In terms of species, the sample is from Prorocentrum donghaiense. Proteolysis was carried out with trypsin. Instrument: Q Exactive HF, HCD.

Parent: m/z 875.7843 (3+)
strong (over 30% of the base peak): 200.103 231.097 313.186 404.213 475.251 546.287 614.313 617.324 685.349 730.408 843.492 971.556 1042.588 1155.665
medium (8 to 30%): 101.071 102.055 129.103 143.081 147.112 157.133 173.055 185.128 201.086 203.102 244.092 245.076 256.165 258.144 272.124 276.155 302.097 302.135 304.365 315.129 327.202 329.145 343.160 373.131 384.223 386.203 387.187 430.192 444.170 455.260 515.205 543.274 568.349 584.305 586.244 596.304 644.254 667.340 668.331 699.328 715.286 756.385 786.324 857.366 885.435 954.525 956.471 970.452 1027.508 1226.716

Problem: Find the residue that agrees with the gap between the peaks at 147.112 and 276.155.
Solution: The match is glutamate (E): gap 129.043, residue mass 129.043.

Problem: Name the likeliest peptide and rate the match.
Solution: TEAQLAAAEAAGDEAAIAQILAAAQEK (very high, 99%)

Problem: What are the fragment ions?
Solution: 101.071 is Imm-Q, 102.055 is Imm-E, 129.103 is y1-H2O, 143.081 is internal AA, 147.112 is y1, 157.133 is internal LA-CO, 173.055 is internal GD, 185.128 is internal LA, 200.103 is internal AQ, 201.086 is internal EA, 203.102 is a2, 231.097 is b2, 244.092 is internal AGD, 245.076 is internal DE, 256.165 is internal LAA, 258.144 is y2-H2O, 272.124 is internal AAE, 276.155 is y2, 302.097 is internal GDE, 302.135 is b3, 313.186 is internal AQL, 315.129 is internal AAGD, 327.202 is internal LAAA, 329.145 is internal EAQ, 343.160 is internal AAAE, 384.223 is internal AQLA, 386.203 is y3-H2O, 387.187 is y3-NH3, 404.213 is y3, 430.192 is b4, 475.251 is y4, 543.274 is b5, 546.287 is y5, 596.304 is b6-H2O, 614.313 is b6, 617.324 is y6, 667.340 is b7-H2O, 668.331 is b7-NH3, 685.349 is b7, 730.408 is y7, 756.385 is b8, 843.492 is y8, 885.435 is b9, 954.525 is y9-NH3, 956.471 is b10, 971.556 is y9, 1027.508 is b11, 1042.588 is y10, 1155.665 is y11, 1226.716 is y12

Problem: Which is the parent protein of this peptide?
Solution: Fibronectin type-III domain-containing protein (PCOR1329_LOCUS26630, A0ABN9S7C9, Prorocentrum cordatum), residues 47 to 73.